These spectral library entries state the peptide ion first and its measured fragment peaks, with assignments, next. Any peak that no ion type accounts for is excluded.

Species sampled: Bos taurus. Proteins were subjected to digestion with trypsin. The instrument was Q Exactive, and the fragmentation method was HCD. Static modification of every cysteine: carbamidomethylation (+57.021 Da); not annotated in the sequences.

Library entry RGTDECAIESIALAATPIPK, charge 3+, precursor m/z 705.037
(147.113,327) y1;(244.166,1000) y2;(305.182,571) y6-NH3^2;(395.659,168) b7^2;
(452.200,187) b8^2;(454.302,269) y4;(551.235,323) b10-H2O^2;(555.350,300) y5;
(560.240,311) b10^2;(607.777,225) b11-H2O^2;(608.269,208) b11-NH3^2;(626.392,411) y6;
(652.296,343) b12^2;(790.312,671) b7;(810.515,491) y8;(881.544,503) y9;
(903.395,452) b8;(1032.454,211) b9;(1101.467,529) b10-H2O;(1119.481,251) b10
Probability correct: 0.99